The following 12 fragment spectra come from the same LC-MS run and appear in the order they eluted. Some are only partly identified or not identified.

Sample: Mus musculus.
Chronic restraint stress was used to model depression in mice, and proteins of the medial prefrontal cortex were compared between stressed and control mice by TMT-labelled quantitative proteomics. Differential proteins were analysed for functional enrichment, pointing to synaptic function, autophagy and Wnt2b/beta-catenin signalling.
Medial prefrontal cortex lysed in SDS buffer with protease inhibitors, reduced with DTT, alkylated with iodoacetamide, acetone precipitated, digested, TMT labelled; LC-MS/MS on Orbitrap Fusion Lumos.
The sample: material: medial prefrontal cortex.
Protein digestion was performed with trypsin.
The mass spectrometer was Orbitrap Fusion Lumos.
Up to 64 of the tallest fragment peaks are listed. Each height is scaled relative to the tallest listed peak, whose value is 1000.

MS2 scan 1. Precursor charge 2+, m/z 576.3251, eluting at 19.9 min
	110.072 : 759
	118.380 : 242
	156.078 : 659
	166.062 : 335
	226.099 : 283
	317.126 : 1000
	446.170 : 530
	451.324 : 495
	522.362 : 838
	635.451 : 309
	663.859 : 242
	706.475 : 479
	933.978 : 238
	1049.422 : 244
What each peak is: {"451.324": "y1 +K[+304.2071]", "522.362": "y2 +A", "635.451": "y3 +I", "706.475": "y4 +A", "446.170": "b4", "317.126": "a3"}
Leading candidate: [+42.0106]-MGNTAIAK[+304.2071], leaning

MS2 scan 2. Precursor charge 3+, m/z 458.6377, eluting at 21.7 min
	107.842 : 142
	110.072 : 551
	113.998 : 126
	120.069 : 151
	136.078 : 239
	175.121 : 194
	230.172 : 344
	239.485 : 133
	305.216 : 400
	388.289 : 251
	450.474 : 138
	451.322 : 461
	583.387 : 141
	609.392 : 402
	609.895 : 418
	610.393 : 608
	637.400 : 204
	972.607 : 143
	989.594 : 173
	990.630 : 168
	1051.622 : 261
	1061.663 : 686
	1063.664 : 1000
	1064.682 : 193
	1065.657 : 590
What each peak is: none
Leading candidate: unassigned

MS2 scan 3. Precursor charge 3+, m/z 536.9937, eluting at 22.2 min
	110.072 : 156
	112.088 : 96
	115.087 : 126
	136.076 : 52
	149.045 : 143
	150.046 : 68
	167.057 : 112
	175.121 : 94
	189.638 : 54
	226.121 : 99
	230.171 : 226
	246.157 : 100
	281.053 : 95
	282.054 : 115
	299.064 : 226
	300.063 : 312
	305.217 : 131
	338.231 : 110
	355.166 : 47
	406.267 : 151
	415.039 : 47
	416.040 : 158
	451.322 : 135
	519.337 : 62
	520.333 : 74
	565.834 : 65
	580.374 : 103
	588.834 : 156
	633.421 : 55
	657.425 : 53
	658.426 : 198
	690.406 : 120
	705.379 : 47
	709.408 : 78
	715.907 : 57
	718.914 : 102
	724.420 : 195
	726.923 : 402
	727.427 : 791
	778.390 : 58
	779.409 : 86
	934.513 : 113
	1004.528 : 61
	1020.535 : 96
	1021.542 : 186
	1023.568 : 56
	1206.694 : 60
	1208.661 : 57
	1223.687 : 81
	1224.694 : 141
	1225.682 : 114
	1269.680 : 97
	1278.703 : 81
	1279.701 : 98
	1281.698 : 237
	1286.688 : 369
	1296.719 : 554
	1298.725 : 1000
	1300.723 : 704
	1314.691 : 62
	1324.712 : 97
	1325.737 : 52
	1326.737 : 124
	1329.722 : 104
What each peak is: {"451.322": "y1 +K[+304.2071]", "580.374": "y2 +E", "709.408": "y3 +E", "934.513": "y5 +PQ", "406.267": "b1 +[+304.2071]-T", "519.337": "b2 +L", "338.231": "b3²⁺ +R", "657.425": "b3-H2O", "658.426": "b3-NH3", "112.088": "imm. R-NH3", "305.217": "tag ion"}
Leading candidate: [+304.2071]-TLRPQEEK[+304.2071], leaning

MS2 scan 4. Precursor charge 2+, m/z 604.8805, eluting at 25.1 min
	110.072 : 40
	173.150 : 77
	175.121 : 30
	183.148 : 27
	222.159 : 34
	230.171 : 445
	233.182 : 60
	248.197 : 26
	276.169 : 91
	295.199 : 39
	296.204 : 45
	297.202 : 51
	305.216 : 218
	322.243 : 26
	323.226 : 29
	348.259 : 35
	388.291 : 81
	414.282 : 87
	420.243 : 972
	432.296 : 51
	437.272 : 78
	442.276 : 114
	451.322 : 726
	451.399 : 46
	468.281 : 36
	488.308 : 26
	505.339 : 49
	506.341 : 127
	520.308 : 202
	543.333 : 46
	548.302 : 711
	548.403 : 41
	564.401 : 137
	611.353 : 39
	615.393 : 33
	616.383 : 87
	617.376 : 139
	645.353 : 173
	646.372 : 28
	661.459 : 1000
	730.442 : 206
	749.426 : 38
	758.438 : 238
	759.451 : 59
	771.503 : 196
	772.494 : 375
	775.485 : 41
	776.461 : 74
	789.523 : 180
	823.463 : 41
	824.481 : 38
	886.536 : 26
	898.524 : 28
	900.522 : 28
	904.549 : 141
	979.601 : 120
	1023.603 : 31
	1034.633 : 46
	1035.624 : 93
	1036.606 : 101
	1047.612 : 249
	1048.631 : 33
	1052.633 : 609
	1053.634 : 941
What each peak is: none
Leading candidate: unknown

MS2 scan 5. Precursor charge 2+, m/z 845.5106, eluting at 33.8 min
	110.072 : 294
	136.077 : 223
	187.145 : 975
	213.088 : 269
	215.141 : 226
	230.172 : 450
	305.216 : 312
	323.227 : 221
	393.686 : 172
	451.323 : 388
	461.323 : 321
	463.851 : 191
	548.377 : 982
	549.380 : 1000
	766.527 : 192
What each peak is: none
Leading candidate: unidentified

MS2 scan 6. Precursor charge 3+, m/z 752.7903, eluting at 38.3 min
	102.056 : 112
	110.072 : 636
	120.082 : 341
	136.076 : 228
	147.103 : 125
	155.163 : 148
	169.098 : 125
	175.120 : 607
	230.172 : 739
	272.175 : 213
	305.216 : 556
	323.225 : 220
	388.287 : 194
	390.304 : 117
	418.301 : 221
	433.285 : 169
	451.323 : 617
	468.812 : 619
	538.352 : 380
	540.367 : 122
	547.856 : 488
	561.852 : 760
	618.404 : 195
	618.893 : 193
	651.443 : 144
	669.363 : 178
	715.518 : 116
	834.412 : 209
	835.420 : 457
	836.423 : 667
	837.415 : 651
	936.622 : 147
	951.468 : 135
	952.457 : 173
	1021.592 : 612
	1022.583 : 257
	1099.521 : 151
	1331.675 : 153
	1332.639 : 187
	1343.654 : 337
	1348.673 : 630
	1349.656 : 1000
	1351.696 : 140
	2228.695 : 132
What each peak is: {"451.323": "y1 +K[+304.2071]", "538.352": "y2 +S", "651.443": "y3 +L", "1021.592": "y7", "936.622": "b3 +[+304.2071]-K[+304.2071]QA", "468.812": "b3²⁺", "561.852": "b4²⁺ +W", "618.404": "b5²⁺ +I", "305.216": "tag ion"}
Leading candidate: [+304.2071]-K[+304.2071]QAWIPADSLSK[+304.2071], fairly confident
Precursor error: +1.4 ppm; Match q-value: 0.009

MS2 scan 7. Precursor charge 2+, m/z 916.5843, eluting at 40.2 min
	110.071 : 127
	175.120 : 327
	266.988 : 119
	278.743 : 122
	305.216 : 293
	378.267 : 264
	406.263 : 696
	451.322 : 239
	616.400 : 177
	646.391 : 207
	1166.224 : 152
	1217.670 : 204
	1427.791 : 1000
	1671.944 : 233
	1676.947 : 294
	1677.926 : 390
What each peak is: none
Leading candidate: unassigned

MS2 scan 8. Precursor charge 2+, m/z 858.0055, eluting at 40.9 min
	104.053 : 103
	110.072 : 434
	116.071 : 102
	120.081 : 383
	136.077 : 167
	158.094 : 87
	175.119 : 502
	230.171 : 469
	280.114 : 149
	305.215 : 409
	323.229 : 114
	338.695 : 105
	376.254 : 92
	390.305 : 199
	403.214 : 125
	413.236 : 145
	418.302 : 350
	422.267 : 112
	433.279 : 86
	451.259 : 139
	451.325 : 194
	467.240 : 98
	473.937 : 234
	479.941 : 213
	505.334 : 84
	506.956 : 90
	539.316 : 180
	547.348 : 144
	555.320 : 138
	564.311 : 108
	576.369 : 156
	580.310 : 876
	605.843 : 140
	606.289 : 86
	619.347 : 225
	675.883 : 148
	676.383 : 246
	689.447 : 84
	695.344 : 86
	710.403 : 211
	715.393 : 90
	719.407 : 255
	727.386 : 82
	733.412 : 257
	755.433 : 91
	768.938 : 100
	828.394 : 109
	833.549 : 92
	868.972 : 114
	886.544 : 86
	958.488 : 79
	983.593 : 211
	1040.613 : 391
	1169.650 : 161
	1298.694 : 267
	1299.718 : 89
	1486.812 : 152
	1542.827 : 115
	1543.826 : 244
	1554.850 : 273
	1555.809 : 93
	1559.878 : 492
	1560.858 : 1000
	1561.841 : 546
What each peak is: none
Leading candidate: no confident match
Part of the spectrum fits: [+304.2071]-LEEGPPVTTVLTR/2 at m/z 858.50, with y1 175.119, b3 676.383, y9 983.593, y10 1040.613, y11 1169.650, y12 1298.694

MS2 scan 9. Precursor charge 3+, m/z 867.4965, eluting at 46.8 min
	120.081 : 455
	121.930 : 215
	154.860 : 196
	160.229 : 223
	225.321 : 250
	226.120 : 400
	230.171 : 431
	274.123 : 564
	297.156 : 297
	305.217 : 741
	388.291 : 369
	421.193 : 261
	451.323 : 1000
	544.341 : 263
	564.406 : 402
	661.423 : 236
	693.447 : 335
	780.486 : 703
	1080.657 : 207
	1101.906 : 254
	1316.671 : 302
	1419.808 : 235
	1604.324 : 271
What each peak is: none
Leading candidate: no confident match

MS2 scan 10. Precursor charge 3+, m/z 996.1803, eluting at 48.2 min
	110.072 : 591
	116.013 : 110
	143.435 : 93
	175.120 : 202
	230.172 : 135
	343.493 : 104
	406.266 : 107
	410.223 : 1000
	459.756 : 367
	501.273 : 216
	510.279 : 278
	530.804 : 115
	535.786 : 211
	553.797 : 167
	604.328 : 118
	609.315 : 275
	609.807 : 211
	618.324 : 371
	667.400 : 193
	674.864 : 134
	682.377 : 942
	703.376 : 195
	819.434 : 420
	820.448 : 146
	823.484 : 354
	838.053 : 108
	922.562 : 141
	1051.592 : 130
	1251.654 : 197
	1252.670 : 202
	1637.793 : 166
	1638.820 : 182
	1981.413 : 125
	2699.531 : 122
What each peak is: none
Leading candidate: unidentified

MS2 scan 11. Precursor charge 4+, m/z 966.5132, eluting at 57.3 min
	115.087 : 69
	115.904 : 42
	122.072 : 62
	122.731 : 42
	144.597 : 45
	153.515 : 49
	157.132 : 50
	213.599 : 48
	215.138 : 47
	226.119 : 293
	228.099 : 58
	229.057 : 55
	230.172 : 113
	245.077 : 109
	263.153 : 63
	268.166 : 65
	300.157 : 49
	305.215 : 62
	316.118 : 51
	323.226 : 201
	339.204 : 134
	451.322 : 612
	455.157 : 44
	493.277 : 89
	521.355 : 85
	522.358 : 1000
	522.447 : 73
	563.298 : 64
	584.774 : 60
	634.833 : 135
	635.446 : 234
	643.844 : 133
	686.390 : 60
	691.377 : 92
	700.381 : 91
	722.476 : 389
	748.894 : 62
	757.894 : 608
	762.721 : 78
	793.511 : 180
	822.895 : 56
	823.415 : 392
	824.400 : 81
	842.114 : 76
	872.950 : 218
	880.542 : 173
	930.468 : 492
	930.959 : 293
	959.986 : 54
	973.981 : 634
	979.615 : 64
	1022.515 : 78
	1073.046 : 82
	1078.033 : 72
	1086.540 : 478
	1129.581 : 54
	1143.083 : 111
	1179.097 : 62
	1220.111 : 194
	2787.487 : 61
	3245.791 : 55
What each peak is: none
Leading candidate: unknown

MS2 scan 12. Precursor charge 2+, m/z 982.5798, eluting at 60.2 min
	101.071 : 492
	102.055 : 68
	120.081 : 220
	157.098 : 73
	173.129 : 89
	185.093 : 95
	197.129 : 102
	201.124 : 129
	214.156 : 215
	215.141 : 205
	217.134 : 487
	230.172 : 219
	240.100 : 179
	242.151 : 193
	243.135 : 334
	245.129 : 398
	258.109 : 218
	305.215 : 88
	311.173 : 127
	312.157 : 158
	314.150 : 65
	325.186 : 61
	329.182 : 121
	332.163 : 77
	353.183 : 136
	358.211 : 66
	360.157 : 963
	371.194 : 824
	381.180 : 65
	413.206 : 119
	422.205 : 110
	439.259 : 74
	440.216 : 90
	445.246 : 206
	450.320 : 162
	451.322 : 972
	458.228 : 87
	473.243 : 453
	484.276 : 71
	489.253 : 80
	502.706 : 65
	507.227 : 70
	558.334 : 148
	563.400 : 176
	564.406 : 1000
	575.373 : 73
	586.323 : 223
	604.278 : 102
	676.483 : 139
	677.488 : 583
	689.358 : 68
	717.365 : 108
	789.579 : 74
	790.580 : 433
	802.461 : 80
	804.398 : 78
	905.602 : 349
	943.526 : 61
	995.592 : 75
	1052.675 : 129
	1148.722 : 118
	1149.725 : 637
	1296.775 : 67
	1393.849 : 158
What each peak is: {"451.322": "y1 +K[+304.2071]", "564.406": "y2 +I", "677.488": "y3 +L", "790.580": "y4 +I", "905.602": "y5 +D", "101.071": "imm. Q", "305.215": "tag ion"}
Leading candidate: [+304.2071]-QNAIC[+57.0215]PADILIK[+304.2071], tentative